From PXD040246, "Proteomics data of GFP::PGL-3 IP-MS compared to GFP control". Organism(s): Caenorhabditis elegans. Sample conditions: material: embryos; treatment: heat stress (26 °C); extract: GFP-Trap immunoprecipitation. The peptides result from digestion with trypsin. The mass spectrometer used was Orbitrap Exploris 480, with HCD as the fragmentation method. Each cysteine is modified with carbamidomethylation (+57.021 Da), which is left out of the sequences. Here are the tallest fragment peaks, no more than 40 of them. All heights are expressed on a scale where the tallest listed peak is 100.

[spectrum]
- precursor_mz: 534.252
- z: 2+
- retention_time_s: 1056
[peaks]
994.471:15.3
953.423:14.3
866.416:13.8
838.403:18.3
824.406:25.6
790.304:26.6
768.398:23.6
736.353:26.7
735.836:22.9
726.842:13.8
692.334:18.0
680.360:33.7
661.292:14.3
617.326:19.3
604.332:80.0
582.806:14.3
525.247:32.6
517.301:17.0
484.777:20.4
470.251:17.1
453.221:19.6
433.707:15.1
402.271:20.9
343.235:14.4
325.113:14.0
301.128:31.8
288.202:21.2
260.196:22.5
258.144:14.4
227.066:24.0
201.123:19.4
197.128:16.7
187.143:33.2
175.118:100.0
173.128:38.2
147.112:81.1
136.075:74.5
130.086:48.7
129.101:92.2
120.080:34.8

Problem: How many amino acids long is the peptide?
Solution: 10 residues long.

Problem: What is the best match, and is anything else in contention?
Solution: QDGSYDAAIK
ID confidence: confident, 99%
Could also be: none close

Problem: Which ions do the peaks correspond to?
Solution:
y1-H2O 129.101
y1-NH3 130.086
imm(Y) 136.075
y1 147.112
b2-NH3 227.066
y2 260.196
y4 402.271
y5 517.301
parent-H2O(2+) 525.247
y6 680.360
b8-H2O 790.304
y8 824.406

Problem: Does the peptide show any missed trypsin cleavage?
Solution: It has none.

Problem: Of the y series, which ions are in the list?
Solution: y1, y2, y4, y5, y6 and y8.

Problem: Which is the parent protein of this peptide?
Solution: PH domain-containing protein (tbc-2, Q23419), residues 672 to 681.

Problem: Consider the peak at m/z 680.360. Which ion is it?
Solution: The peak at m/z 680.360 is assigned to y6, which represents the last 6 residues (YDAAIK), charge 1+.